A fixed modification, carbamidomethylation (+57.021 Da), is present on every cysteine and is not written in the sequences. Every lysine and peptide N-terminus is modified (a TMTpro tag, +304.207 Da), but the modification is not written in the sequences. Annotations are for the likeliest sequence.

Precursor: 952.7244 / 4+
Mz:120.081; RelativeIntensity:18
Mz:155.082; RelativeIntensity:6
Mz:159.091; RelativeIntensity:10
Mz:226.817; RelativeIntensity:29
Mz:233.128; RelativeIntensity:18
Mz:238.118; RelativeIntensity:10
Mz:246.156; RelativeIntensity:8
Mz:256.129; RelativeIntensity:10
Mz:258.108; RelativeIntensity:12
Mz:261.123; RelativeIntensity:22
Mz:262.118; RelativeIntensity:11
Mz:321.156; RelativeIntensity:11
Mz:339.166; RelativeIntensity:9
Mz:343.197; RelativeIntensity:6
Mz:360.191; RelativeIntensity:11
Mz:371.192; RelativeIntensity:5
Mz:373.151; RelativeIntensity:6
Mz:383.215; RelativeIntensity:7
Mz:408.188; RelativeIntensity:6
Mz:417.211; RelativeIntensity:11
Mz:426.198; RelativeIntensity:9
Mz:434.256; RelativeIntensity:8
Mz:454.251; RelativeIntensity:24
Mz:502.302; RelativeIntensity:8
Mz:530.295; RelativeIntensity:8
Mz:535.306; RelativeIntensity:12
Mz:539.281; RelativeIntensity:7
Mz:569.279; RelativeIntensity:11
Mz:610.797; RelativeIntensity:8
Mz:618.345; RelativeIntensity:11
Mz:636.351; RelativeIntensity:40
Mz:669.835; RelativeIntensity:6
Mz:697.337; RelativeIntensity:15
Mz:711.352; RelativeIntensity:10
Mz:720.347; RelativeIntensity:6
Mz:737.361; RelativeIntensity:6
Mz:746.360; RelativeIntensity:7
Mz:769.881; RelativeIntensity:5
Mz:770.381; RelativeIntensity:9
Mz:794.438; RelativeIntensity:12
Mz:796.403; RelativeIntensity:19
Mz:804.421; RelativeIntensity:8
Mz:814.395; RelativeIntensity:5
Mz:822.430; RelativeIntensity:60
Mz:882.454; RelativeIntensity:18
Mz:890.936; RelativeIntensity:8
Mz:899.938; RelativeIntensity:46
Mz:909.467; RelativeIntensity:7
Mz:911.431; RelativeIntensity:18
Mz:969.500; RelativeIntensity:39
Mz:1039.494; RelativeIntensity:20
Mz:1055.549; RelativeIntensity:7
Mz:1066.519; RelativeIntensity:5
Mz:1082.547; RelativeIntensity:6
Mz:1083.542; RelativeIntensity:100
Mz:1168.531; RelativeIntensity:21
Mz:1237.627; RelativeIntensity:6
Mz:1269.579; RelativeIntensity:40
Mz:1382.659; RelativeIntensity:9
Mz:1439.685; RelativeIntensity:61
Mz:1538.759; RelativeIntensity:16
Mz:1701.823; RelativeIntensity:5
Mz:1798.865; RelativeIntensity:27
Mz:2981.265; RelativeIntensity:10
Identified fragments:
y2 246.156
y3 383.215
y4 454.251
y5 569.279
y6 697.337
y7 796.403
y8 911.431
y9 1039.494
y10 1168.531
y11 1269.579
y12 1382.659
y13(2+) 720.347
y14 1538.759
y14(2+) 769.881
y15 1701.823
y16 1798.865
y16(2+) 899.938
b1 434.256
b2 535.306
b3 636.351
b4 822.430
b5 969.500
b6 1083.542
b8 1237.627
y16-18(2+) 890.936
b3-18 618.345
b4-18 804.421
b6-17 1066.519
a4 794.438
a6 1055.549
internal-PG 155.082
internal-PY-28 233.128
internal-PGT-18 238.118
internal-PGT 256.129
internal-EQ 258.108
internal-PY 261.123
internal-FN 262.118
internal-PYV 360.191
internal-LAEG 371.192
internal-PYVG 417.211
internal-PYVGL 530.295
imm F 120.081
imm W 159.091
y14(2+) M+1 770.381
Leading candidate: ETTWFNPGTTSLAEGLPYVGLTEQDVQDAHAR [firm, 99%]
Modifications: only the fixed ones; Molecular formula: C162[13C]7H256N42[15N]2O56; Precursor error: -0.7 ppm; Explained intensity: 77%; Bond coverage: 22 of 31; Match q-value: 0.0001; Neutral mass: 3806.868 Da

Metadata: Proteins were proteolysed with trypsin. Run on Orbitrap Fusion Lumos.